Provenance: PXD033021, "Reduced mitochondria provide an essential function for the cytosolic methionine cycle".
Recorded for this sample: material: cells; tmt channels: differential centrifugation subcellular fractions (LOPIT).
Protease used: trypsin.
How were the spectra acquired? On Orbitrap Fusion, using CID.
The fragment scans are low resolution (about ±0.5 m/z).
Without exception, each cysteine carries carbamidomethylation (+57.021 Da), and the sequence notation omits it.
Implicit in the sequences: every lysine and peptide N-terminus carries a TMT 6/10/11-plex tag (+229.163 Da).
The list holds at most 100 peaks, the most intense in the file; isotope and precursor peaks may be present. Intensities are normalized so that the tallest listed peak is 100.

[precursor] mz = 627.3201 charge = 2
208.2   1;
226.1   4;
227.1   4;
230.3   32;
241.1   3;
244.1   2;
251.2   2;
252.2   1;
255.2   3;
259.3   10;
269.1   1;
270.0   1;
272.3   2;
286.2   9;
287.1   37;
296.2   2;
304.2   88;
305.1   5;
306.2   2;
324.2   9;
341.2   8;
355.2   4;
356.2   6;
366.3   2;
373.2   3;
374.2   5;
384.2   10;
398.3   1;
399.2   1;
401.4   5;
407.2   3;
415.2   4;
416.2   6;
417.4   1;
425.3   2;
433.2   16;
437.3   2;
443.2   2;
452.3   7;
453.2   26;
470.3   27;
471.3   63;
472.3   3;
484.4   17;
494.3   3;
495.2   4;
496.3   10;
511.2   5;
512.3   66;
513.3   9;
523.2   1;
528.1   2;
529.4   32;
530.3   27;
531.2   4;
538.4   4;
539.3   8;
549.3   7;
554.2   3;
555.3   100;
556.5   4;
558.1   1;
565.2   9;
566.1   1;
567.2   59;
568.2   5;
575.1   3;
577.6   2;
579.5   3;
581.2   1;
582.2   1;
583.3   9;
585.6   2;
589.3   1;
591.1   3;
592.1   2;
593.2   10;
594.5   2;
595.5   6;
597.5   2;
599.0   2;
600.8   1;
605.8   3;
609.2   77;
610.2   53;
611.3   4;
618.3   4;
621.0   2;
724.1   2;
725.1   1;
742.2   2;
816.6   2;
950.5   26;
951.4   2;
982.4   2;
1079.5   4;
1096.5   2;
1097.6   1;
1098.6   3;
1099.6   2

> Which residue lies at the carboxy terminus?
Arginine [R].

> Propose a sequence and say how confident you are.
GPQDPPEER (confident)

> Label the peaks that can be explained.
a1 = 259.3 | y2-H2O = 286.2 | b1 = 287.1 | y2 = 304.2 | a2 = 356.2 | b2-H2O = 366.3 | b2 = 384.2 | y3-H2O = 415.2 | y3-NH3 = 416.2 | y3 = 433.2 | a3 or y8 2+ = 484.4 | b3-H2O = 494.3 | b3-NH3 = 495.2 | b3 = 512.3 | b3 iso1 = 513.3 | precursor-H2O 2+ = 618.3 | b7 = 950.5 | b7 iso1 = 951.4 | b8 = 1079.5

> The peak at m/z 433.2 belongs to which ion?
That's y3 at m/z 433.2, in other words the last 3 residues (EER), charge 1+.